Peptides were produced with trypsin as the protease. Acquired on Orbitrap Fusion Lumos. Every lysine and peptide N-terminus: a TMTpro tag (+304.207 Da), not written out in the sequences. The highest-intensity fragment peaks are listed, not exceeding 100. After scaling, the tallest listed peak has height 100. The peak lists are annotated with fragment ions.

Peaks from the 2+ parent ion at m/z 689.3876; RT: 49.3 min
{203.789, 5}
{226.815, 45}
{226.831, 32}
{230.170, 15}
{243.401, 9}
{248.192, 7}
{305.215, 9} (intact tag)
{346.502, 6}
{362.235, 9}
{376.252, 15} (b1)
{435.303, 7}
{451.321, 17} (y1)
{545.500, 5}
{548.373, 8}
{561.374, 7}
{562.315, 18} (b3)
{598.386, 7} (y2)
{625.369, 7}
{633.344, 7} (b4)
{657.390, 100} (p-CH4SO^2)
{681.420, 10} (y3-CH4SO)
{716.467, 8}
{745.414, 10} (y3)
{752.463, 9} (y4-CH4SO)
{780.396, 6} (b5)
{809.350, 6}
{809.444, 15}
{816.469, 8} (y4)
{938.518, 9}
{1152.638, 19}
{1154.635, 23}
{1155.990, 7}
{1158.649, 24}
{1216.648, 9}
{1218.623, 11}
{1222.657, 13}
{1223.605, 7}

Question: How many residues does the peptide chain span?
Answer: Residue count: 7.

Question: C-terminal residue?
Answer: K = lysine.

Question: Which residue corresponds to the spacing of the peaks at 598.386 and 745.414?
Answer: The spacing comes out at 147.028. That corresponds to methionine (M) with oxidation, residue mass 147.035.

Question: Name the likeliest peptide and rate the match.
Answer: AADAM[Oxidation]FK
Reliability: confident

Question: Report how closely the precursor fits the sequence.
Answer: Using the theoretical m/z of 689.3882, one obtains an error of -0.9 ppm.

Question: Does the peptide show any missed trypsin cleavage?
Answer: Zero.

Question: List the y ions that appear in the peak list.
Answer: y1, y2, y3 and y4.

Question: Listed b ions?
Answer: b1, b3, b4 and b5.